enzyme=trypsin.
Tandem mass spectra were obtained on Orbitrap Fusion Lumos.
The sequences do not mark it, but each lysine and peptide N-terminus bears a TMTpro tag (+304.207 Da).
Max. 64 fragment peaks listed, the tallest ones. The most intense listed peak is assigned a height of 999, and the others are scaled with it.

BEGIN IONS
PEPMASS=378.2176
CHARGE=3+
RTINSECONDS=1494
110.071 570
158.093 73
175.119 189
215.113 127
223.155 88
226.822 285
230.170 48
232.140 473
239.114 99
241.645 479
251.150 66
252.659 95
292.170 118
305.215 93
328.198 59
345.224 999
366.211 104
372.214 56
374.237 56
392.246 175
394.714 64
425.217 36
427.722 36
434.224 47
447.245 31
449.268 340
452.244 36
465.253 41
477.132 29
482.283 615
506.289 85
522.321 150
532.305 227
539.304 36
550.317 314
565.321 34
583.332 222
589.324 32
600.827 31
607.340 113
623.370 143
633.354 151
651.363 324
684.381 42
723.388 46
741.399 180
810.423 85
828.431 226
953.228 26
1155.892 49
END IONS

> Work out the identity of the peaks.
110.071	imm. H
158.093	y1-NH3
175.119	y1
215.113	y2-NH3
223.155	int HI-CO
232.140	y2
239.114	int TH
241.645	y4++
251.150	int HI
292.170	y5++
305.215	cleaved tag
328.198	y3-NH3
345.224	y3
372.214	p-H2O+++
392.246	b1
394.714	b5++
449.268	b2
465.253	y4-NH3
482.283	y4
522.321	a3
532.305	b3-H2O
550.317	b3
565.321	y5-H2O
583.332	y5
623.370	a4
633.354	b4-H2O
651.363	b4
684.381	y6
723.388	y7-H2O
741.399	y7

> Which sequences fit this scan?
1) SGTTHIGR | 0.99